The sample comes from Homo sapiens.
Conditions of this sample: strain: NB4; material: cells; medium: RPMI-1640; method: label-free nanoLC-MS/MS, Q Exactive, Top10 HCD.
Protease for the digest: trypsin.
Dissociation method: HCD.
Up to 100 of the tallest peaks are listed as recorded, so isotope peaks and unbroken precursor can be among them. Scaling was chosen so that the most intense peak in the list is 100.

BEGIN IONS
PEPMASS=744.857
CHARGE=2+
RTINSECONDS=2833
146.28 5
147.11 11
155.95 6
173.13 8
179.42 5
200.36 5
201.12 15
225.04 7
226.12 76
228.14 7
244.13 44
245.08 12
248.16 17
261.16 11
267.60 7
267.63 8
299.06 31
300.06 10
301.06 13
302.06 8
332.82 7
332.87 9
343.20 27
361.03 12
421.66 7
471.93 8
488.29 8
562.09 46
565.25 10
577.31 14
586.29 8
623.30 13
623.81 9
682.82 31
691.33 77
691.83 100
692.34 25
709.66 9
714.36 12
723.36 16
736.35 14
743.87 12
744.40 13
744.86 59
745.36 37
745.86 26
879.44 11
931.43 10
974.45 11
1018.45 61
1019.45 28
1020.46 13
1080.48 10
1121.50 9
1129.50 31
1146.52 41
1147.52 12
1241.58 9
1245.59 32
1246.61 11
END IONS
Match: [+43.0058]-TVVQSC[+57.0215]GHSLETK (firm, 99%)
PTMs: carbamylation on the N-terminus and carbamidomethylation on C6; Chemical formula: C60H101N19O23S; Theoretical neutral mass: 1487.7038 Da; Intensity explained: 53%; From protein: E3 ubiquitin-protein ligase UBR1 (UBR1, Q8IWV7); Position in protein: 584-596; Taxon: Homo sapiens; Order taken from the database: T1-V2, C6-H8, S9-E11
Assigned peaks: y1 = 147.11, y2 = 248.16, y5 = 577.31, y8 = 931.43, y9 = 1018.45, y10 = 1146.52, y11 = 1245.59, y11++ = 623.30, b2 = 244.13, b3 = 343.20, b11 = 1241.58, y10-NH3 = 1129.50, y10-NH3++ = 565.25, b2-H2O = 226.12, prec-NH3++ = 736.35, prec++ = 744.86, int. SL-CO = 173.13, int. SL = 201.12, int. VQ = 228.14, y11++ iso1 = 623.81, prec++ iso1 = 745.36, prec++ iso2 = 745.86, y9 iso1 = 1019.45, y9 iso2 = 1020.46, y10 iso1 = 1147.52, y11 iso1 = 1246.61